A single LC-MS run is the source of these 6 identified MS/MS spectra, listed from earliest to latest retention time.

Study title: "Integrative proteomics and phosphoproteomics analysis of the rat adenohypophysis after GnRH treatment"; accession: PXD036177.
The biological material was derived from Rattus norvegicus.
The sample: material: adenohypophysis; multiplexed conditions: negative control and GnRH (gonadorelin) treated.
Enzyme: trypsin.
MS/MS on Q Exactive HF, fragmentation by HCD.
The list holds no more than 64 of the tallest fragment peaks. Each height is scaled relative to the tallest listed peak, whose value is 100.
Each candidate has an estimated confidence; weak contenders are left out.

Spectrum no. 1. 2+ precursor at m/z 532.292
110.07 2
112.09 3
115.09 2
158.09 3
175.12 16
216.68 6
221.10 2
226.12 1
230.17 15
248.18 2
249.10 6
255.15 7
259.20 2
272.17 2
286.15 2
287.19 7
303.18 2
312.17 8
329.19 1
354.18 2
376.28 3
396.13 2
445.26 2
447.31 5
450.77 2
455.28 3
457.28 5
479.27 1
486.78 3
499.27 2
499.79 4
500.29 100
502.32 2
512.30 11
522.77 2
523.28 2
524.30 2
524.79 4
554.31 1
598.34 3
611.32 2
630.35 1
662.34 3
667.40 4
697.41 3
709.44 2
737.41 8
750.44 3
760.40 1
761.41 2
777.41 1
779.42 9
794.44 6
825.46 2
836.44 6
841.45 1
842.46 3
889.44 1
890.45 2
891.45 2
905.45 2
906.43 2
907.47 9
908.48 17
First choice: (tmt)-GM(ox)EVVQR (confidence 90%)
Backbone bonds with an ion: 5 of 6
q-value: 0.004
Neutral mass: 1062.569 Da
Fragment assignments:
175.12 → y1
303.18 → y2
630.35 → y5
287.19 → b1
662.34 → b4
761.41 → b5
158.09 → y1-NH3
286.15 → y2-NH3
499.27 → b3-CH4SO
598.34 → b4-CH4SO
697.41 → b5-CH4SO
825.46 → b6-CH4SO
259.20 → a1
500.29 → precursor-CH4SO^2+
523.28 → precursor-H2O^2+
112.09 → imm(R-NH3)
230.17 → intact tag

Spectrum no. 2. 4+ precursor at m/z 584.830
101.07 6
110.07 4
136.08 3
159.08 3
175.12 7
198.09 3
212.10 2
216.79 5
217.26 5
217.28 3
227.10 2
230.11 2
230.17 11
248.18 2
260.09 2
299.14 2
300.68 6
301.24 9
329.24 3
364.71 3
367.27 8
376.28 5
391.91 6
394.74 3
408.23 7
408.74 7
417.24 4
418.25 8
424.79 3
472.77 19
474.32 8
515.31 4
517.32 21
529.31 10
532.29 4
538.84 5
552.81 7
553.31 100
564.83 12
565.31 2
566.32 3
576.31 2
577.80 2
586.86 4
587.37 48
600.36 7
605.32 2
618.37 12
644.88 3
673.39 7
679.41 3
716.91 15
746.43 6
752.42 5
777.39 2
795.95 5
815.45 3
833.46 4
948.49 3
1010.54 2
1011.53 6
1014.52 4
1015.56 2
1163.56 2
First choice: (tmt)-STVTQSASGDPEVDK(tmt)K(tmt) (confidence 99%)
Backbone bonds with an ion: 14 of 15
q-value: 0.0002
Neutral mass: 2335.291 Da
Fragment assignments:
376.28 → y1
367.27 → y2^2+
424.79 → y3^2+
474.32 → y4^2+
538.84 → y5^2+
587.37 → y6^2+
391.91 → y6^3+
644.88 → y7^2+
673.39 → y8^2+
716.91 → y9^2+
752.42 → y10^2+
795.95 → y11^2+
418.25 → b2
517.32 → b3
618.37 → b4
746.43 → b5
833.46 → b6
600.36 → b4-H2O
815.45 → b6-H2O
260.09 → SGD internal
101.07 → imm(Q)
230.17 → intact tag

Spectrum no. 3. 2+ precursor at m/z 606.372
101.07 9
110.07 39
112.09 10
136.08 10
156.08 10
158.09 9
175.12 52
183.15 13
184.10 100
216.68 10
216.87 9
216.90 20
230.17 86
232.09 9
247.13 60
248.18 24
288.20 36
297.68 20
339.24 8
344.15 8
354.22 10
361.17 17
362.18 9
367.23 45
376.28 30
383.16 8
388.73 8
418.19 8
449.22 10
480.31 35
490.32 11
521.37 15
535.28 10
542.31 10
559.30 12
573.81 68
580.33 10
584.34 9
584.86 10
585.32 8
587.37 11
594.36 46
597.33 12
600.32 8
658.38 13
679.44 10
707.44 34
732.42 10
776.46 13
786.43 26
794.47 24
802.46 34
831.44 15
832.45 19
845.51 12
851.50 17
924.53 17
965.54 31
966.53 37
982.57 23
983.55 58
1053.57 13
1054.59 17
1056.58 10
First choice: (tmt)-HILTTELR (confidence 99%)
Backbone bonds with an ion: 4 of 7
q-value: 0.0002
Neutral mass: 1210.729 Da
Fragment assignments:
175.12 → y1
288.20 → y2
732.42 → y6
845.51 → y7
367.23 → b1
480.31 → b2
924.53 → b6
158.09 → y1-NH3
339.24 → a1
110.07 → imm(H)
112.09 → imm(R-NH3)
230.17 → intact tag

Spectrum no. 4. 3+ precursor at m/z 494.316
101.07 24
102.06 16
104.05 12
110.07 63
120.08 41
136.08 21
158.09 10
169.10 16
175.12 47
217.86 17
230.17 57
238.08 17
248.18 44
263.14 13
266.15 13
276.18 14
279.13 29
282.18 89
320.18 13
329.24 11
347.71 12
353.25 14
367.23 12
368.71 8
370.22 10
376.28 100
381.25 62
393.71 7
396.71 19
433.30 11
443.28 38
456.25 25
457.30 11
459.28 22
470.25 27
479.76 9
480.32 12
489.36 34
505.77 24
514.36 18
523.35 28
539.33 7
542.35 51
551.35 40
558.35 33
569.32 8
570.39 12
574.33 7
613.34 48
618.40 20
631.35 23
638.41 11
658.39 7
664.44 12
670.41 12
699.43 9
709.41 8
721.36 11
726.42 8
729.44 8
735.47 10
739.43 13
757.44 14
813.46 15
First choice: (tmt)-HLAIAQELK(tmt) (confidence 99%)
Backbone bonds with an ion: 7 of 8
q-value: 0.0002
Neutral mass: 1479.926 Da
Fragment assignments:
376.28 → y1
489.36 → y2
618.40 → y3
367.23 → b1
551.35 → b3
276.18 → b3^2+
664.44 → b4
735.47 → b5
729.44 → y4-NH3
101.07 → imm(Q)
102.06 → imm(E)
110.07 → imm(H)
230.17 → intact tag

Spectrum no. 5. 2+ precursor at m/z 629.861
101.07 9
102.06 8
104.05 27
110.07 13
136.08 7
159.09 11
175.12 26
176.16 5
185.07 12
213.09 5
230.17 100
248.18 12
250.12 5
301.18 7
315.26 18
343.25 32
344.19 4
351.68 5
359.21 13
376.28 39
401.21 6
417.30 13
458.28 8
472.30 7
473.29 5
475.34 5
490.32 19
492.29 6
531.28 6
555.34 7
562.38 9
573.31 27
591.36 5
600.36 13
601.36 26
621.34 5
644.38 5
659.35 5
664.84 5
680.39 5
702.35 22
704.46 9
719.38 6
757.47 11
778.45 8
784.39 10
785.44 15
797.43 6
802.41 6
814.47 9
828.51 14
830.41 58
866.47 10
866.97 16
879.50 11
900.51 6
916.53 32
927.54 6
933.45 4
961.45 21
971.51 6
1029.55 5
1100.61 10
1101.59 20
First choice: (tmt)-ELQGQWLR (confidence 90%)
Backbone bonds with an ion: 6 of 7
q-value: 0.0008
Neutral mass: 1257.707 Da
Fragment assignments:
175.12 → y1
900.51 → y7
359.21 → b1
472.30 → b2
600.36 → b3
785.44 → b5
971.51 → b6
621.34 → precursor-NH3^2+
101.07 → imm(Q)
102.06 → imm(E)
159.09 → imm(W)
230.17 → intact tag

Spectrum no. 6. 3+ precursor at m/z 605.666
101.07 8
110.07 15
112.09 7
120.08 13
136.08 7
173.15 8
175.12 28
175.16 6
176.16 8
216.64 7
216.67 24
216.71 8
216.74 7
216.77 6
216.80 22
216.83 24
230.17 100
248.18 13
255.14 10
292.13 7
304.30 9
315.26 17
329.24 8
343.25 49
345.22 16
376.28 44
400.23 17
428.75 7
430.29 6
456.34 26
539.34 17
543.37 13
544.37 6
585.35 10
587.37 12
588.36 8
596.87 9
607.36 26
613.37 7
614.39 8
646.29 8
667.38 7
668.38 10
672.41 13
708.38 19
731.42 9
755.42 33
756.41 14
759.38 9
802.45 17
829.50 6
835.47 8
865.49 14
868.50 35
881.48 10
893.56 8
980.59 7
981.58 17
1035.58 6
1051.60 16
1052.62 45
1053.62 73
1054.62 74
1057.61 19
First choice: (tmt)-RPFPETVLMDQPR (confidence 90%)
Backbone bonds with an ion: 5 of 12
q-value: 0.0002
Neutral mass: 1813.976 Da
Fragment assignments:
175.12 → y1
400.23 → y3
646.29 → y5
759.38 → y6
428.75 → b5^2+
585.35 → b8^2+
708.38 → b10^2+
255.14 → y2-NH3
613.37 → b3-NH3
101.07 → imm(Q)
112.09 → imm(R-NH3)
120.08 → imm(F)
230.17 → intact tag